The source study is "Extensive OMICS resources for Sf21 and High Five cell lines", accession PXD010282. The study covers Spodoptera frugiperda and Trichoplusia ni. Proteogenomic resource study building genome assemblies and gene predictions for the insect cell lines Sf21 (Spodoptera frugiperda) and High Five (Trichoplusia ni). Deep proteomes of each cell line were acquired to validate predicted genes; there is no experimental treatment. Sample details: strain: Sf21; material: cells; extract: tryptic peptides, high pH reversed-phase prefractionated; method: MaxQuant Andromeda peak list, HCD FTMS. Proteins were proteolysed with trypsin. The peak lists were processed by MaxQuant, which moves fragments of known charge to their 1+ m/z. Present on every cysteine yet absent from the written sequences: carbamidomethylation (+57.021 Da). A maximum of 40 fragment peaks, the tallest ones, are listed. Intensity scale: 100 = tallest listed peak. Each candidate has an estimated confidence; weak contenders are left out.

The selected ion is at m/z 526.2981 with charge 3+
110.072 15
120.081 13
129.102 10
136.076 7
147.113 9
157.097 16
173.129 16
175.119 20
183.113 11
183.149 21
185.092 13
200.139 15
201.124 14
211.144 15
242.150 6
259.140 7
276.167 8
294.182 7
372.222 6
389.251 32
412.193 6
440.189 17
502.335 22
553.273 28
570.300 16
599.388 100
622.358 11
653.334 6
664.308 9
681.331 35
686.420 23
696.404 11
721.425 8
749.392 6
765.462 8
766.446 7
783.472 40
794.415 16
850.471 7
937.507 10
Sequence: SNTHLQLPSPIITR - 0.99
Theoretical neutral mass: 1575.8733 Da | Matched intensity: 74% | Stretches of unproven order: S1-H4
Peak labels:
y5 599.388
y7 783.472
b6 681.331
y3 389.251
b5 553.273
y6 686.420
y4 502.335
internal-LP-CO 183.149
y1 175.119
b4 440.189
internal-PS-CO 157.097
b7 794.415
immonium H 110.072
internal-LP 211.144
internal-PS 185.092
b6-NH3 664.308
y7-H2O 765.462
y2 276.167
y7-NH3 766.446
y2-NH3 259.140
a4 412.193
internal-LQ 242.150
a6 653.334
y3-NH3 372.222